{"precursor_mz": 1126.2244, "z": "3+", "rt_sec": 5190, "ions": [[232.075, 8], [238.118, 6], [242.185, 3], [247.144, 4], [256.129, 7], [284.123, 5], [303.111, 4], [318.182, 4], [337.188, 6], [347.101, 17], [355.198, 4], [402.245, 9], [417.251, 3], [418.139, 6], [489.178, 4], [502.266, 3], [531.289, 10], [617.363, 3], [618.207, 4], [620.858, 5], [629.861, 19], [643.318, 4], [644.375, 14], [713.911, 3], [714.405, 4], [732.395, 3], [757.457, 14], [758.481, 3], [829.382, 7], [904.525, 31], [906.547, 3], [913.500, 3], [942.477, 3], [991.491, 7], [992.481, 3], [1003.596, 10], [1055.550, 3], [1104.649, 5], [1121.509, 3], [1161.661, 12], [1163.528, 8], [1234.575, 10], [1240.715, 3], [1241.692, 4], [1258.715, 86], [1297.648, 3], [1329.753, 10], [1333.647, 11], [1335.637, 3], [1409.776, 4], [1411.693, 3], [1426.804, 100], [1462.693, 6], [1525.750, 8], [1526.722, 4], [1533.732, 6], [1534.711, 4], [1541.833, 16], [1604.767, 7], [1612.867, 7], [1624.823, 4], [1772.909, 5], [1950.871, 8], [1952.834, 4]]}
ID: IKFLDDC[Carbamidomethyl]VGDAVEAAC[Carbamidomethyl]ADPAPGTVFLLENLR [high]
Elemental formula: C148H234N38O48S2; Calculated mass: 3375.6479 Da; Matched intensity: 84%; Protein match: Phosphoglycerate kinase (DPMN_103136, A0A9D4H9A4); Neutral mass: 3375.651 Da
Interpreted peaks: 402.25 -> y3; 531.29 -> y4; 644.38 -> y5; 757.46 -> y6; 904.53 -> y7; 1003.60 -> y8; 1104.65 -> y9; 1161.66 -> y10; 1258.72 -> y11; 629.86 -> y11 2+; 1329.75 -> y12; 1426.80 -> y13; 713.91 -> y13 2+; 1541.83 -> y14; 1612.87 -> y15; 1772.91 -> y16; 242.19 -> b2; 617.36 -> b5; 732.40 -> b6; 991.49 -> b8; 1163.53 -> b10; 1234.58 -> b11; 1333.65 -> b12; 1462.69 -> b13; 1533.73 -> b14; 1604.77 -> b15; 1950.87 -> b18; 1240.72 -> y11-H2O; 1241.69 -> y11-NH3; 620.86 -> y11-H2O 2+; 1409.78 -> y13-NH3; 232.08 -> int AC[Carbamidomethyl]; 238.12 -> int PGT-H2O; 256.13 -> int PGT; 284.12 -> int ADP; 303.11 -> int AAC[Carbamidomethyl]; 347.10 -> int C[Carbamidomethyl]AD; 355.20 -> int PGTV; 418.14 -> int AC[Carbamidomethyl]AD; 502.27 -> int PGTVF
Probable co-eluting peptide: VFAFYVNNNQLIADSSFFR/2 at m/z 1126.56, with 247.14 -> b2; 318.18 -> b3; 643.32 -> y5; 829.38 -> y7; 1055.55 -> y9; 1297.65 -> y11; 1411.69 -> y12; 1525.75 -> y13

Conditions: The material is from Dreissena polymorpha. Digestion enzyme: trypsin. Recorded on Q Exactive HF.